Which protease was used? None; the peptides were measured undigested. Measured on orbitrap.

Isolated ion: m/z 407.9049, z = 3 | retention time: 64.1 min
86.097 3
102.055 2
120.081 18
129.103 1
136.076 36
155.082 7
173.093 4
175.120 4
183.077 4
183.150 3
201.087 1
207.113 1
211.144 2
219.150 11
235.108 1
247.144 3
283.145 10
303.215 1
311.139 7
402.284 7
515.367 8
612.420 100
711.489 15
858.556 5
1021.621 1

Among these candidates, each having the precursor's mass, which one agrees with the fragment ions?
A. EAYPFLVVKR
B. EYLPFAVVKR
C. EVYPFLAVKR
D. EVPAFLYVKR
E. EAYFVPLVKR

E: EAYFVPLVKR. b and y ion matches: 6 for A, 3 for B, 3 for C, 3 for D and 9 for E.

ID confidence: 99%
What each peak is:
imm L/I: 86.097
a1: 102.055
imm F: 120.081
imm Y: 136.076
a2: 173.093
y1: 175.120
b2-H2O: 183.077
internal PL-CO: 183.150
b2: 201.087
internal AY-CO: 207.113
internal PL: 211.144
internal FV-CO: 219.150
internal AY: 235.108
internal FV: 247.144
internal YF-CO: 283.145
y2: 303.215
internal YF: 311.139
y3: 402.284
y4: 515.367
y5: 612.420
y6: 711.489
y7: 858.556
y8: 1021.621